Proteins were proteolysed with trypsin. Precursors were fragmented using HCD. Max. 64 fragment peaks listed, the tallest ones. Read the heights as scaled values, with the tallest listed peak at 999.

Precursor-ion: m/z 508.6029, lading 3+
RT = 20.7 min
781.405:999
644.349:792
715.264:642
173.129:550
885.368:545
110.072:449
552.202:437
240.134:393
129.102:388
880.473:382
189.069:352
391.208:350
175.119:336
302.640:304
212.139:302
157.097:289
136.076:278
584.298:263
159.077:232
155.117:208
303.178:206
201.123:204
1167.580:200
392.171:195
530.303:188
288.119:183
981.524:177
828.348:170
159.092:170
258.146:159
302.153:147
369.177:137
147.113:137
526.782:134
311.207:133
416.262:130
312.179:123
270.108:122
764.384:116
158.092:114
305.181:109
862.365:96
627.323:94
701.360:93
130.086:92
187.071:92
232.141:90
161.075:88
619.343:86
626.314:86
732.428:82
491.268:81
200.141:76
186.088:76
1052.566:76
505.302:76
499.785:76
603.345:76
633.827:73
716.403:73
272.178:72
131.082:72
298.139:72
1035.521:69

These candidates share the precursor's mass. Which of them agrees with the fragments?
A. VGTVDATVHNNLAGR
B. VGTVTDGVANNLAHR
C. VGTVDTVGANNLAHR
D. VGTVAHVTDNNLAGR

Select A (VGTVDATVHNNLAGR).

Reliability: 0.99
Peak labels: 110.07 (immonium H), 129.10 (a2+), 131.08 (internal GT-CO), 157.10 (b2+), 158.09 (y1-NH3+), 159.08 (internal GT), 173.13 (internal TV-CO), 175.12 (y1+), 187.07 (internal DA), 201.12 (internal TV), 232.14 (y2+), 240.13 (b3-H2O+), 258.15 (b3+), 270.11 (internal DAT-H2O), 288.12 (internal DAT), 303.18 (y3+), 391.21 (y7++), 416.26 (y4+), 491.27 (y9++), 526.78 (y10++), 530.30 (y5+), 584.30 (y11++), 626.31 (b7-H2O+), 627.32 (y6-NH3+), 633.83 (y12++), 644.35 (y6+), 764.38 (y7-NH3+), 781.41 (y7+), 880.47 (y8+), 981.52 (y9+), 1035.52 (y10-NH3+), 1052.57 (y10+), 1167.58 (y11+)
Another precursor seems to contribute: MGLYC[+57.0215]GC[+57.0215]R/2 at m/z 508.71, with 189.07 (b2+), 302.15 (b3+), 392.17 (y3+), 552.20 (y4+), 715.26 (y5+), 828.35 (y6+), 885.37 (y7+)